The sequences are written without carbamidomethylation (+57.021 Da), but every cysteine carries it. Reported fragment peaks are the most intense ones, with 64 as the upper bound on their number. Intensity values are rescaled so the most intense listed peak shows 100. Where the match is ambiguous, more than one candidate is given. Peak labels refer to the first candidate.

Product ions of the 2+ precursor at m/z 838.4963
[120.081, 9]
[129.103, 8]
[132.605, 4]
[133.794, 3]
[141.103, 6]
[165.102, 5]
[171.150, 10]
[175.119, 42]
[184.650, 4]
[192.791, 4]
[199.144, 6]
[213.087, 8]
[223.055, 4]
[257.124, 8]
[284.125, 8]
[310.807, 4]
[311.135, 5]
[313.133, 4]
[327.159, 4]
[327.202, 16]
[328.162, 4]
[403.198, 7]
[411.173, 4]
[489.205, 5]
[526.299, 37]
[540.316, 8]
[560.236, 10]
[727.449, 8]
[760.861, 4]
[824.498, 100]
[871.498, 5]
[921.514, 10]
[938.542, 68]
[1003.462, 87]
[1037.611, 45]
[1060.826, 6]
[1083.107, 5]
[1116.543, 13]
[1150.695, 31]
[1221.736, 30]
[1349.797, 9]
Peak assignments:
171.150: a2
175.119: y1
199.144: b2
257.124: QQ internal
327.202: b3
328.162: QQA internal
526.299: b5
727.449: y6
824.498: y7
921.514: y8-NH3
938.542: y8
1037.611: y9
1150.695: y10
1221.736: y11
1349.797: y12
Likeliest peptide: VVQQALVNPPIKVDR, probability 99%
PTMs: none
Molecular formula: C75H130N22O21
Monoisotopic mass: 1674.9781 Da
Mass error: -0.0 ppm
Backbone bonds with an ion: 9 of 14
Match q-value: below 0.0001
Observed mass: 1674.978 Da
Residues whose order the peaks leave open: P10-D14

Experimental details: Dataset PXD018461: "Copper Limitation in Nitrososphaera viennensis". Organism: Nitrososphaera viennensis EN76. Recorded for this sample: strain: EN76; material: cells; treatment: copper limitation (TETA chelator); time: 13 days; extract: TRIzol protein extract. Protease: trypsin. Data were collected on Q Exactive Plus. Peaks come from MaxQuant's processed lists, in which most multiply charged fragments are given as 1+.